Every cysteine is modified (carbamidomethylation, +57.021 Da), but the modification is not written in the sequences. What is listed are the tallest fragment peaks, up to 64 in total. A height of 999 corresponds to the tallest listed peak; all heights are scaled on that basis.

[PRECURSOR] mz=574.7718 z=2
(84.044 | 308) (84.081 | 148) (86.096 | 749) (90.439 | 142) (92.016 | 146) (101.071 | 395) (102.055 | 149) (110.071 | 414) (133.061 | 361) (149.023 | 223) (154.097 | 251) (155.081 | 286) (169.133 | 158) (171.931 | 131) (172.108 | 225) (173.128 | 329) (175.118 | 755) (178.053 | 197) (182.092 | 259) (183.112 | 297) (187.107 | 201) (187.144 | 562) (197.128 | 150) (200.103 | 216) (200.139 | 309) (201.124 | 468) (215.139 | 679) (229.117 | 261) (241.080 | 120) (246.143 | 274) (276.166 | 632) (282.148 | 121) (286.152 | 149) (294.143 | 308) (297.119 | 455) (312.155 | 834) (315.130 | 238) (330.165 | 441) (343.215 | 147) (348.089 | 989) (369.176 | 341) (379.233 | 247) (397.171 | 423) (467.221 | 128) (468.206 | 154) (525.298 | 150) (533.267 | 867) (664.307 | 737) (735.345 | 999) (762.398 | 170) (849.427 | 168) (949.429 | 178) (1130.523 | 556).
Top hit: QADVAMGAETR
Posterior probability: 0.99
Modified residues: none; Theoretical neutral mass: 1147.5292 Da; Explained intensity: 37%; Protein's organism: Mus musculus; Peptide ends: one end was not made by the enzyme; Residues the ladder does not order: Q1-A2, G7-E9
Assigned peaks: 84.04 is imm E-H2O, 101.07 is a1, 102.06 is imm E, 172.11 is a2, 175.12 is y1, 182.09 is b2-H2O, 200.10 is b2, 276.17 is y2, 297.12 is b3-H2O, 315.13 is b3, 397.17 is b4-NH3, 467.22 is b5-H2O, 468.21 is b5-NH3, 533.27 is y5, 664.31 is y6, 735.35 is y7

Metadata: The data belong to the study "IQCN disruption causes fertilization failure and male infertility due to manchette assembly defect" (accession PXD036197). Organism(s): Mus musculus. Experimental condition: strain: C57BL/6J; material: testis; time: 8 weeks of age; extract: calmodulin immunoprecipitation eluate. Proteins were digested with trypsin. Instrument = Q Exactive HF. The peak lists were processed by MaxQuant, which moves fragments of known charge to their 1+ m/z.